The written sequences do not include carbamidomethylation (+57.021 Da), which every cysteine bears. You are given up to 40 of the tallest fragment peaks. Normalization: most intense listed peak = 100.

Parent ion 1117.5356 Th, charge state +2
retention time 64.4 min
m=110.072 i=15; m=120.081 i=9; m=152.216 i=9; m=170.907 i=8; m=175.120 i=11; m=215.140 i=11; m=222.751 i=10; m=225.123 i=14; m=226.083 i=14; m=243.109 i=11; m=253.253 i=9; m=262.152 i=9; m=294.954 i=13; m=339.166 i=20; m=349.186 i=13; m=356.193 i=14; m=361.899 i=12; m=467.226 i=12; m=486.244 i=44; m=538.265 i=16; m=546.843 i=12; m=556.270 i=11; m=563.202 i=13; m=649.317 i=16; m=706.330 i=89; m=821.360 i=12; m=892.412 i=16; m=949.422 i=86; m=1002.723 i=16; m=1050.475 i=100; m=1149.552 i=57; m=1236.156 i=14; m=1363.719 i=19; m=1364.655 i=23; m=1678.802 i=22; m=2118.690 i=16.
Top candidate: ELNQAGQ(+0.98)ETLVTGWGYHSSR (0.60); else ELNQAGQETLVTGWGYHSSR at M+1 (0.35)
From protein: Vitamin K-dependent protein C (PROC, P04070)
Location: 329-348
Precursor neutral mass: 2233.057 Da
What each peak is, taking the likeliest candidate:
110.072,immonium H
175.120,y1
215.140,a2
225.123,b2-H2O
243.109,NQ internal
262.152,y2
339.166,b3-H2O
349.186,y3
356.193,LNQ internal
467.226,b4-H2O
486.244,y4
538.265,b5-H2O
556.270,b5
649.317,y5
706.330,y6
892.412,y7
949.422,y8
1050.475,y9
1149.552,y10
1678.802,y15

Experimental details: The biological material was derived from Homo sapiens. Protein cleavage by trypsin. Which fragmentation method? HCD.